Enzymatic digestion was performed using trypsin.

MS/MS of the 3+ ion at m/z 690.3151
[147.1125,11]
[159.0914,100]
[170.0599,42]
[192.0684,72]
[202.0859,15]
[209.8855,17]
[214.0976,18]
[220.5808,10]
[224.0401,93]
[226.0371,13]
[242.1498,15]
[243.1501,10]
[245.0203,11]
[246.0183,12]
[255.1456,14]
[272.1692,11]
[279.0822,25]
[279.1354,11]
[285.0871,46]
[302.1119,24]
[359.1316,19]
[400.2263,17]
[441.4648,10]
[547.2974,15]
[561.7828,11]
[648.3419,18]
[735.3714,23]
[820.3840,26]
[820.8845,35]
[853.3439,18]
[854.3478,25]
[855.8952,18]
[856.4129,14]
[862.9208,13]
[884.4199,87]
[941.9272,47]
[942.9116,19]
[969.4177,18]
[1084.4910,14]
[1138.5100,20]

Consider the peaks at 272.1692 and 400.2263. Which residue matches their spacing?
The gap amounts to 128.0571; the matching residue is glutamine (Q) at residue mass 128.0586.

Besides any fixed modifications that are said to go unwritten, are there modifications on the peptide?
No modification to report.

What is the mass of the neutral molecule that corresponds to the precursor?
M = (m/z − 1.00728) × 3 = 2067.923 Da.

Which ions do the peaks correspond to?
272.17 is y2 +PR; 400.23 is y3 +Q; 547.30 is y4 +F; 648.34 is y5 +T; 735.37 is y6 +S; 820.38 is y15++; 855.90 is y16++ +A; 884.42 is y17++ +G; 941.93 is y18++ +D; 302.11 is b2 +WD; 359.13 is b3 +G; 255.15 is y2-NH3; 969.42 is b9-NH3; 159.09 is imm. W; 820.88 is y15++ M+1

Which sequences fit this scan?
WDGASSRPESSSSSTFQPR
Confidence in the match: confident, 99%

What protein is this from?
Cullin-7 (Cul7, Q8VE73), residues 311 to 329.

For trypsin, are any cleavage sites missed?
Count: 0.

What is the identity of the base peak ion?
At m/z 159.0914 the ion is imm. W, which denotes the immonium ion of tryptophan.

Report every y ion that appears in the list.
y2, y3, y4, y5, y6, y15, y16, y17 and y18.